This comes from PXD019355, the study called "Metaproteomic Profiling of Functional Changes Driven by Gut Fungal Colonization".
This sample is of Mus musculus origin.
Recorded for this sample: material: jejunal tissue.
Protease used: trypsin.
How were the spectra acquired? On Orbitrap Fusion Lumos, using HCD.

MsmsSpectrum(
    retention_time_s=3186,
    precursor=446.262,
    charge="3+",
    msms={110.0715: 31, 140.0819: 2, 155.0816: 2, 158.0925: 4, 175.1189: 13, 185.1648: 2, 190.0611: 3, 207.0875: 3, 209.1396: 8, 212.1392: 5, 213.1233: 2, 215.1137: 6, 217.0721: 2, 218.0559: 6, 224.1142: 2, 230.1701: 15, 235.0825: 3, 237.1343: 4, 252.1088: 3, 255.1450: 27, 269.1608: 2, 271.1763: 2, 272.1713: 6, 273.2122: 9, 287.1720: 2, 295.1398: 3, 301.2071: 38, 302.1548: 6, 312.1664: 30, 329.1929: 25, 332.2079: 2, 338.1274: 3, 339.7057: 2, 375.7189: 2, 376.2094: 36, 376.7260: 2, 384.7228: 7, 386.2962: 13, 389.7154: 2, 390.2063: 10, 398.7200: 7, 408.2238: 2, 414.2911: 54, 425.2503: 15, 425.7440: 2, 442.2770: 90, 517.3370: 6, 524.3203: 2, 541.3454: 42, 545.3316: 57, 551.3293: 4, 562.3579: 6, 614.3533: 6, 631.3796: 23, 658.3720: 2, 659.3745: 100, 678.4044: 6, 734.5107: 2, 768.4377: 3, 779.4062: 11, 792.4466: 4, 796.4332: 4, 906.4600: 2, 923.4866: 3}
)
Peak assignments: 110.0715 [Imm-H], 155.0816 [internal-GP], 158.0925 [y1-NH3], 175.1189 [y1], 209.1396 [internal-HV-CO], 224.1142 [internal-NH-CO], 230.1701 [cleaved tag], 237.1343 [internal-HV], 252.1088 [internal-NH], 255.1450 [y2-NH3], 271.1763 [y5++], 272.1713 [y2], 273.2122 [a1], 301.2071 [b1], 312.1664 [y3-NH3], 329.1929 [y3], 339.7057 [y6++], 386.2962 [a2], 389.7154 [b5-H2O++], 390.2063 [b5-NH3++], 398.7200 [b5++], 414.2911 [b2], 425.2503 [y4-NH3], 442.2770 [y4], 517.3370 [a3], 524.3203 [y5-NH3], 541.3454 [y5], 545.3316 [b3], 631.3796 [a4], 659.3745 [b4], 678.4044 [y6], 768.4377 [a5], 779.4062 [b5-NH3], 792.4466 [y7], 796.4332 [b5], 906.4600 [y8-NH3], 923.4866 [y8]
Best hit: [TMT6plex]-AIMNHVLGPR
How sure: high
Other contenders: none
Modifications: a TMT 6/10/11-plex tag on the N-terminus
Calculated monoisotopic mass: 1335.7648 Da
Share of listed intensity explained: 85%
Bonds covered: 9 of 9
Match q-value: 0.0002
Source protein: Villin-1 (Vil1, Q62468)
Residues: 224-233
Precursor neutral mass: 1335.764 Da
Order not shown by the fragments: none